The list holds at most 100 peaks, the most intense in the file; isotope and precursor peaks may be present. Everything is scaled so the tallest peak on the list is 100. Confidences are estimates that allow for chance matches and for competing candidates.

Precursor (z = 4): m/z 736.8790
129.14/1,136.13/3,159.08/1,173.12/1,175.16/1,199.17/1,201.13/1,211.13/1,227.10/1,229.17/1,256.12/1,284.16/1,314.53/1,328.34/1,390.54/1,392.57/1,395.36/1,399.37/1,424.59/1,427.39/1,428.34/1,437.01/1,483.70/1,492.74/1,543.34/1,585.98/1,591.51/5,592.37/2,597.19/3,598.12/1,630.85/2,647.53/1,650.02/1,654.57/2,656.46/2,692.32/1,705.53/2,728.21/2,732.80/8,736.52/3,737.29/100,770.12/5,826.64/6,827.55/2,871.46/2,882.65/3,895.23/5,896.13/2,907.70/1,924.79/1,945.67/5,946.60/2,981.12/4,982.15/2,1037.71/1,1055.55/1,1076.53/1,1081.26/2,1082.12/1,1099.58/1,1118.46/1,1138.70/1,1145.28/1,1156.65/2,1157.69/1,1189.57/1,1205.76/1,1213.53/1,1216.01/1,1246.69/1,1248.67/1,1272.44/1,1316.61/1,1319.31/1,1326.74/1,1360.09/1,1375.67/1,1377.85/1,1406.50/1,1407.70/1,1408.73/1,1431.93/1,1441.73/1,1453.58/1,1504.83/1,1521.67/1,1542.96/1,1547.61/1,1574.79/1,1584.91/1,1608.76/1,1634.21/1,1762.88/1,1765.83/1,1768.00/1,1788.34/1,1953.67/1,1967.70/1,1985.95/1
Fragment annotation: 175.16 y1+ +R; 692.32 y6+; 424.59 y7++ +R; 591.51 y10++ +GFE; 705.53 y12++ +LD; 770.12 y13++ +E; 826.64 y14++ +L; 895.23 y15++ +H; 597.19 y15+++; 945.67 y16++ +T; 630.85 y16+++; 981.12 y17++ +A; 654.57 y17+++; 1037.71 y18++ +L; 1081.26 y19++ +S; 1145.28 y20++ +Q; 543.34 b5+; 656.46 b6+ +I; 392.57 b7++ +Q; 871.46 b8+ +S; 492.74 b9++ +L; 1055.55 b10+ +A; 1156.65 b11+ +T; 647.53 b12++ +H; 882.65 b16++; 211.13 b2-NH3+; 1138.70 b11-H2O+; 732.80 precursor-H2O++++; 1157.69 b11+ isotope
Interpretation: ARDSLIQSLATHLELDGFERGPFSER - 0.99
PTMs: none
Calculated mass: 2943.4839 Da
Error: +1.0 ppm
Bond coverage: 14 of 25
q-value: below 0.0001
Protein match: DNA repair protein RAD50 (Rad50, P70388)
Protein positions: 366-391
Species: Mus musculus
Neutral mass: 2943.487 Da

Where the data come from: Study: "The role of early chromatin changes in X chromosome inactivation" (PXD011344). The sample comes from Mus musculus. The sample: strain: TX1072 female embryonic stem cell line or derived clone; material: embryonic stem cell nuclear extract; extract: anti-FLAG immunoprecipitation, on-bead digest. The protein sample was treated with trypsin for digestion. Run on Orbitrap Fusion, fragmented with HCD. Fragments were measured at unit resolution, so match them within 0.5 m/z.